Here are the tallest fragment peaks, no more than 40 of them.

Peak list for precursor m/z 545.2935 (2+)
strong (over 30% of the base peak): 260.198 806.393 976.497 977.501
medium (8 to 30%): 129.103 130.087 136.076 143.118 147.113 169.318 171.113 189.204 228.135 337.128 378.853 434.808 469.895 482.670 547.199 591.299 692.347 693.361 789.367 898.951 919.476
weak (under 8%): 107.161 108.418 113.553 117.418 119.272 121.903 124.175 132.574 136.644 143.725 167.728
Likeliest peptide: LGINTSEDIK (secure)
Modifications: none
Calculated monoisotopic mass: 1088.5714 Da
Mass error: +1.0 ppm
Explained intensity: 69%
Bond coverage: 7 of 9
Source protein: J domain-containing protein (PBANKA_0906900, A0A509AJT1)
Protein positions: 1317-1326
Species: Plasmodium berghei
Precursor neutral mass: 1088.572 Da
Fragment annotation:
129.103,y(1)-H2O
130.087,y(1)-NH3
143.118,a(2)
147.113,y(1)
171.113,b(2)
228.135,int. IN
260.198,y(2)
591.299,y(5)
692.347,y(6)
789.367,y(7)-NH3
806.393,y(7)
919.476,y(8)
976.497,y(9)
977.501,y(9) isotope

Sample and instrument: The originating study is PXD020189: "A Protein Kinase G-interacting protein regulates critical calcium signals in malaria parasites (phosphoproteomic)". The sample was taken from Plasmodium berghei ANKA. Sample details: strain: ANKA. Proteins were subjected to digestion with trypsin. The peptides were measured on Orbitrap Fusion Lumos.